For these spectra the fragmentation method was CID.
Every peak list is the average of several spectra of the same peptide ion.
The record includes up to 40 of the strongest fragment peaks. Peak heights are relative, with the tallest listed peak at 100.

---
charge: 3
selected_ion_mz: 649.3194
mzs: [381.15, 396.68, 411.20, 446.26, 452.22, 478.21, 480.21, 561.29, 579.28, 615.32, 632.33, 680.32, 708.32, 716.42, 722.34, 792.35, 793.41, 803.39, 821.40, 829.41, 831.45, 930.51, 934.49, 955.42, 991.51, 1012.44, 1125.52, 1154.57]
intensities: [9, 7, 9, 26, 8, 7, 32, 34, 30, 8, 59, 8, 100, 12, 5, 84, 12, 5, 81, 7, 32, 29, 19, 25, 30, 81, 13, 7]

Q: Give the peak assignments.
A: 708.32 (b6); 792.35 (y7); 1012.44 (y9); 821.40 (b7); 632.33 (y6); 561.29 (y5); 480.21 (b4); 579.28 (b5); 991.51 (b9); 446.26 (y4); 955.42 (y8); 934.49 (b8); 1125.52 (y10); 793.41 (a7); 381.15 (b3); 411.20 (b7^2); 452.22 (a4); 680.32 (a6); 396.68 (y7^2); 1154.57 (b10); 478.21 (y8^2); 803.39 (b7-H2O)

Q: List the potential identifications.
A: HENVVELLGYC[Carbamidomethyl]ADGTLR (confident)

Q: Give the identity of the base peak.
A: That peak, m/z 708.32, is b6: the first 6 residues (HENVVE), charge 1+.